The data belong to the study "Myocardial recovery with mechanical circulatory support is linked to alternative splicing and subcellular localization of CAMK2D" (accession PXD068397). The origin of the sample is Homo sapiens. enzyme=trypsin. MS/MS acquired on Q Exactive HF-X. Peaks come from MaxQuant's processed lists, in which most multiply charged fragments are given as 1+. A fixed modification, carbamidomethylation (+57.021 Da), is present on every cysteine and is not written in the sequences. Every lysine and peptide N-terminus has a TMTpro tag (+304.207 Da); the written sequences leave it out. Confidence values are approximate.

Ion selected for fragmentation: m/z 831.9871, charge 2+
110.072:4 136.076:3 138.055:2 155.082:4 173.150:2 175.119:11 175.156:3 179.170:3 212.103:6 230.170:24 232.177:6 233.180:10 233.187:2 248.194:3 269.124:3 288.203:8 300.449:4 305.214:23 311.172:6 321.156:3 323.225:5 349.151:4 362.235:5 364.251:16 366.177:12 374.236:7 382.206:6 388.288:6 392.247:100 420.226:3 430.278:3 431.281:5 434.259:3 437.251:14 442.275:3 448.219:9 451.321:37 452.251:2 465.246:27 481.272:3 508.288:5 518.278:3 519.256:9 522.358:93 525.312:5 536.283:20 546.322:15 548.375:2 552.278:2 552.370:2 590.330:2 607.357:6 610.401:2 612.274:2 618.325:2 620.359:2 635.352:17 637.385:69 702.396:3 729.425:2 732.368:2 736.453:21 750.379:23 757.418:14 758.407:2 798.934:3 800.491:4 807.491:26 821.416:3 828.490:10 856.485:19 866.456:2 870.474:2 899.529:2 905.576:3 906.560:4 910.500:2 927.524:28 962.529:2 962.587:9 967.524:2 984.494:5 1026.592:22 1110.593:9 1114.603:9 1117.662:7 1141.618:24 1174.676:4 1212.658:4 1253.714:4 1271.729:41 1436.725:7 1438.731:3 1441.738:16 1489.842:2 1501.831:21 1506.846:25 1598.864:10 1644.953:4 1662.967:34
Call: SPGPNVAVN(deam)AK 99%
Molecular formula: C61[13C]14H125N15[15N]4O22 | Intensity explained: 64% | Backbone bonds with an ion: 9 of 10 | Protein match: Basement membrane-specific heparan sulfate proteoglycan core protein (HSPG2, P98160) | Residues: 4319-4329 | Stretches of unproven order: P4-N5
Ions assigned: 451.32 y1, 522.36 y2, 637.39 y3, 736.45 y4, 807.49 y5, 906.56 y6, 1117.66 y8, 1174.68 y9, 1271.73 y10, 392.25 b1, 546.32 b3, 757.42 b5, 856.49 b6, 927.52 b7, 1026.59 b8, 1141.62 b9, 1212.66 b10, 620.36 y3-17, 910.50 b7-17, 364.25 a1, 729.43 a5, 828.49 a6, 899.53 a7, 1662.97 precursor, 155.08 internal-PG, 212.10 internal-PN, 269.12 internal-GPN, 311.17 internal-PNV, 366.18 internal-PGPN, 382.21 internal-PNVA, 465.25 internal-PGPNV, 536.28 internal-PGPNVA, 305.21 cleaved tag